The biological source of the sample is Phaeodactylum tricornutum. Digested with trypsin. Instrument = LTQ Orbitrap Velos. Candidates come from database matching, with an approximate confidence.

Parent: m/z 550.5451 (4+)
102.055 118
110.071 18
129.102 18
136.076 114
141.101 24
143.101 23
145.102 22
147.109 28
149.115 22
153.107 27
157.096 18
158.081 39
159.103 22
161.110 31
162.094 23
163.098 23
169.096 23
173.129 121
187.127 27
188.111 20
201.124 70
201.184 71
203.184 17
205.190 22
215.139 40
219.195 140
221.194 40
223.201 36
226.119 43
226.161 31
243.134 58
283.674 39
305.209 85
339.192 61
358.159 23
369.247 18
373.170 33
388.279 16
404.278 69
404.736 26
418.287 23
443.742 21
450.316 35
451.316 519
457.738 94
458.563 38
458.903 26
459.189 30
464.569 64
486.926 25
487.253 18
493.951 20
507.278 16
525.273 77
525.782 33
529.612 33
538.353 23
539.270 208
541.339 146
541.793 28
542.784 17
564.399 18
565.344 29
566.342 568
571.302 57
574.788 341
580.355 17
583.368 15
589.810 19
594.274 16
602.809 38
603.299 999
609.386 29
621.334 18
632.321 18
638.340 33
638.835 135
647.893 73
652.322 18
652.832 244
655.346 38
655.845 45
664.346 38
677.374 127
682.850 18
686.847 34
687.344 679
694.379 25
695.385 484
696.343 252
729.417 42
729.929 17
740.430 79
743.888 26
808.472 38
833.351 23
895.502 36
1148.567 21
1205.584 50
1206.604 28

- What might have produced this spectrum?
  [iTRAQ8plex]-VHPM[Oxidation]EYAGVSLEDK[iTRAQ8plex]
Reliability: 99%
Other contenders: none

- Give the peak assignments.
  {"b8²⁺": 603.299, "b10-H2O²⁺": 687.344, "y2": 566.342, "y1": 451.316, "y3": 695.385, "b7²⁺": 574.788, "b10²⁺": 696.343, "b9²⁺": 652.832, "b6²⁺": 539.270, "b2": 541.339, "y3-H2O": 677.374, "internal SL-CO": 173.129, "imm. E": 102.055, "imm. Y": 136.076, "b5²⁺": 457.738, "intact tag": 305.209, "internal SL": 201.124, "b1": 404.278, "y3-H2O²⁺": 339.192, "internal LE": 243.134, "b8": 1205.584, "internal LE-CO": 215.139, "y2²⁺": 283.674, "y4": 808.472, "y5": 895.502, "y1²⁺": 226.161, "y4²⁺": 404.736, "b11-H2O²⁺": 743.888, "internal LED": 358.159, "b7": 1148.567, "imm. H": 110.071, "internal GV-CO": 129.102, "internal GV": 157.096}

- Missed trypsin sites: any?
  No site was missed.